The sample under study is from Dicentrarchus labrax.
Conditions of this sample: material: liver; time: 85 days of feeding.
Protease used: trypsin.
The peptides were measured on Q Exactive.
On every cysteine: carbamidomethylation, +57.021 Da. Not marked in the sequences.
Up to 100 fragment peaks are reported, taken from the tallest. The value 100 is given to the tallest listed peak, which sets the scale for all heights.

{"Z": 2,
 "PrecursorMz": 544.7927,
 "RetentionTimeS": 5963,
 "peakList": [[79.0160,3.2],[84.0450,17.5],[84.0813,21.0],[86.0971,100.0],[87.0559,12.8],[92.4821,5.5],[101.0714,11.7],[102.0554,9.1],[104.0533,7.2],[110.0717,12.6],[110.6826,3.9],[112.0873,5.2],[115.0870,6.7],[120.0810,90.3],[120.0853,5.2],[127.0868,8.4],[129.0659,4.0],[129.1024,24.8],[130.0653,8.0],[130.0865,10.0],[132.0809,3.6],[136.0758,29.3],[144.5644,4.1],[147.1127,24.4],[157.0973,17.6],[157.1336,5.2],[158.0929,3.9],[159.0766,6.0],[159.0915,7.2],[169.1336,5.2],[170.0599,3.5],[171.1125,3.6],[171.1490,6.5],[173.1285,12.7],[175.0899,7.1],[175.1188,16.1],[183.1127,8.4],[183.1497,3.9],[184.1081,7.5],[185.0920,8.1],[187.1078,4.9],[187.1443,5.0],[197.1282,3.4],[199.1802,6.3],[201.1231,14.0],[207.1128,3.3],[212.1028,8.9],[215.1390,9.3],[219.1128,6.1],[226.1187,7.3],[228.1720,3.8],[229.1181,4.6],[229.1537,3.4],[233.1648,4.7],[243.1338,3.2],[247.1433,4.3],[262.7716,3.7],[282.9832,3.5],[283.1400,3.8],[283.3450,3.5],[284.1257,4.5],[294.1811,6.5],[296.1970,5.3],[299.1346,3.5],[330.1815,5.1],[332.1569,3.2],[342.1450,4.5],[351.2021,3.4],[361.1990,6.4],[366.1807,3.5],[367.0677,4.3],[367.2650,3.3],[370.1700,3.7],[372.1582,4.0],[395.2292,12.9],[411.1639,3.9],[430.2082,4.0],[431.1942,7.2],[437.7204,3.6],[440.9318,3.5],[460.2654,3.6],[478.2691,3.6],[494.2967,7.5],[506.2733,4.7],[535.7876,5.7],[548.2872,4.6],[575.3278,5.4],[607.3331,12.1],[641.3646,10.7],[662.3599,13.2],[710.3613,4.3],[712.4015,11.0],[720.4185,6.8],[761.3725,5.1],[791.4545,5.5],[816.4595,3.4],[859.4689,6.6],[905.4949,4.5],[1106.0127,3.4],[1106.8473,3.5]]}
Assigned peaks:
147.1127: y1 +K
294.1811: y2 +F
395.2292: y3 +T
494.2967: y4 +V
641.3646: y5 +F
712.4015: y6 +A
859.4689: y7 +F
129.1024: y1-18
130.0865: y1-17
212.1028: b2-18
430.2082: b4-18
431.1942: b4-17
101.0714: a1
535.7876: precursor-18^2
366.1807: int. FAF
84.0450: imm Q-17
84.0813: imm K-17
120.0810: imm F
Hits:
#1 QTFAFVTFK 99%
Intensity explained: 32% | Protein: tRNA (uracil(54)-C(5))-methyltransferase (trmt2a, A0A8C4I007) | Location: 83-91 | Residues whose order the peaks leave open: Q1-T2